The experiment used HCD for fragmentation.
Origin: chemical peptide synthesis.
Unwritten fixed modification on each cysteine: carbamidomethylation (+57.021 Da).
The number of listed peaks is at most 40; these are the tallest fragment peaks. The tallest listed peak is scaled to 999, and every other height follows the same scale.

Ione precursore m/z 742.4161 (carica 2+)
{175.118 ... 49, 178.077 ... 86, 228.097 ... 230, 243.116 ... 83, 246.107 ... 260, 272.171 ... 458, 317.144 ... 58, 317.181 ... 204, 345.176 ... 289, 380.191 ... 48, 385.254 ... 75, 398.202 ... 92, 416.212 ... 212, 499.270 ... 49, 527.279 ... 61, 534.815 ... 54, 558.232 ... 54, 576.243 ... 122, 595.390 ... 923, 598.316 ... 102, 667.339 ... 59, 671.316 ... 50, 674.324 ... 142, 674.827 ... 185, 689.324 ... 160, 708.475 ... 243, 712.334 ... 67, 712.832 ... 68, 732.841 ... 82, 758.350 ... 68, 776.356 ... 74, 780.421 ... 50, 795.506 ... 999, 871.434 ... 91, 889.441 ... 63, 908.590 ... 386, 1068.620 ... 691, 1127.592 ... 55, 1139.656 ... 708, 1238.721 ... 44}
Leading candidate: SSAVACISLPLLPR (99%)
Modified residues: only the fixed ones | Formula: C65H114N18O19S | Precursor mass error: -3.5 ppm | Share of listed intensity explained: 85% | Precursor neutral mass: 1482.818 Da | Residues the ladder does not order: S1-A3, P10-L11
Ions assigned: 175.118 is y1+; 228.097 is b3-H2O+; 246.107 is b3+; 272.171 is y2+; 317.181 is a4+; 345.176 is b4+; 385.254 is y3+; 398.202 is b5-H2O+; 416.212 is b5+; 534.815 is y9++; 558.232 is b6-H2O+; 576.243 is b6+; 595.390 is y5+; 671.316 is b7-H2O+; 689.324 is b7+; 708.475 is y6+; 758.350 is b8-H2O+; 776.356 is b8+; 795.506 is y7+; 871.434 is b9-H2O+; 889.441 is b9+; 908.590 is y8+; 1068.620 is y9+; 1139.656 is y10+; 1238.721 is y11+